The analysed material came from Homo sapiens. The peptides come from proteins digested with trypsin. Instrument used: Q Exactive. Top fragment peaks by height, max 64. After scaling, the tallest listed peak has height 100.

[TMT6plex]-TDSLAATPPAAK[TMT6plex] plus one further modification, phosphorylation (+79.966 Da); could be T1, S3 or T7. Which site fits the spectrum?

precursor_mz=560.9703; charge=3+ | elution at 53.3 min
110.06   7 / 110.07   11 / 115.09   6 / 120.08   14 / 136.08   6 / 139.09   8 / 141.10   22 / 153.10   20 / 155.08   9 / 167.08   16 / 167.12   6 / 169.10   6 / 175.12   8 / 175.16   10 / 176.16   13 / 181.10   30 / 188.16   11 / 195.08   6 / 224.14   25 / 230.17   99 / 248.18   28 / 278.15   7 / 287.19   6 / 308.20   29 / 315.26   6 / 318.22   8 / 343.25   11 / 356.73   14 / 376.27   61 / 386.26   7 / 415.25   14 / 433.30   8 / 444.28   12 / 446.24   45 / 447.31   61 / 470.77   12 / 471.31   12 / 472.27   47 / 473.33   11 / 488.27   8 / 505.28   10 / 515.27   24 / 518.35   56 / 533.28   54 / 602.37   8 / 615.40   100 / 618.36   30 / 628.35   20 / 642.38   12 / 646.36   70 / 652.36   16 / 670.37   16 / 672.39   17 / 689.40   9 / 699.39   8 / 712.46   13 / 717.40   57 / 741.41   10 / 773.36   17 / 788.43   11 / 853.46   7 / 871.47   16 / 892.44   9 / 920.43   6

T7 bears the modification, and the peptide is [TMT6plex]-TDSLAAT[Phospho]PPAAK[TMT6plex]. T7, not S3, is consistent with b3 at 533.28, b4 at 646.36 and b5 at 717.40. Compatible with b3 at 533.28, b4 at 646.36 and b5 at 717.40: T7. Not compatible: T1.

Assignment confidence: near certain
Peak identities: y1 = 376.27; y2 = 447.31; y3 = 518.35; y4 = 615.40; y4²⁺ = 308.20; y5 = 712.46; y5²⁺ = 356.73; b2 = 446.24; b3 = 533.28; b4 = 646.36; b5 = 717.40; b6 = 788.43; b3-H2O = 515.27; b4-H2O = 628.35; b5-H2O = 699.39; b7-H3PO4 = 871.47; a3 = 505.28; a4 = 618.36; a5 = 689.40; internal PA-CO = 141.10; internal PA = 169.10; whole tag = 230.17